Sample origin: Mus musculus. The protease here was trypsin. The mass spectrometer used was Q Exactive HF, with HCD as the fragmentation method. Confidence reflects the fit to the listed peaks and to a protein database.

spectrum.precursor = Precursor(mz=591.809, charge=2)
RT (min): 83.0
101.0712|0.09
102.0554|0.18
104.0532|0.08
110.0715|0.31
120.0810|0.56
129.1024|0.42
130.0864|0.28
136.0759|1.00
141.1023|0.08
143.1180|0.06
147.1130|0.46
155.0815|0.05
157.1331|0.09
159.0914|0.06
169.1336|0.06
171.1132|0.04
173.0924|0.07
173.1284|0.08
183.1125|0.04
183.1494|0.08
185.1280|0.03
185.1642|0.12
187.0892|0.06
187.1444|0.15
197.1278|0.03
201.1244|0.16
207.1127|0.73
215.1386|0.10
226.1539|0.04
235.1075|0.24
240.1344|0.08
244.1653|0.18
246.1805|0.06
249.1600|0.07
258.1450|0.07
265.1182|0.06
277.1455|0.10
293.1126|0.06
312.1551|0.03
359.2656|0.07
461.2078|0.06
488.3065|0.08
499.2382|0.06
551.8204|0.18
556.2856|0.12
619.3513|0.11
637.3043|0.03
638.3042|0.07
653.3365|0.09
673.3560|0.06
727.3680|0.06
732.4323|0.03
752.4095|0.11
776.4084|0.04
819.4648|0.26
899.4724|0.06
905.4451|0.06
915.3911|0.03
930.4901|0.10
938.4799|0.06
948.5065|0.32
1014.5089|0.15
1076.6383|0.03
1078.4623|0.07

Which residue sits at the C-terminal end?
Lysine (K).

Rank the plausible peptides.
AYESLMEIVK
How sure: 0.99

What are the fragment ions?
102.0554: E immonium, 104.0532: M immonium, 129.1024: y1-H2O, 130.0864: y1-NH3, 136.0759: Y immonium, 147.1130: y1, 173.1284: internal SL-CO, 183.1125: internal SL-H2O, 201.1244: internal SL, 207.1127: a2, 235.1075: b2, 246.1805: y2, 265.1182: internal YE-CO, 293.1126: internal YE, 359.2656: y3, 461.2078: internal ESLM, 488.3065: y4, 556.2856: y9(2+), 619.3513: y5, 732.4323: y6, 819.4648: y7, 930.4901: y8-H2O, 948.5065: y8

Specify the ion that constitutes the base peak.
The ion Y immonium gives the peak at m/z 136.0759; it corresponds to the immonium ion of tyrosine.

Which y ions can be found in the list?
y1, y2, y3, y4, y5, y6, y7, y8 and y9.

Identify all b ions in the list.
b2.

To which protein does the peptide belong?
Importin subunit beta-1 (Kpnb1, P70168), residues 528 to 537.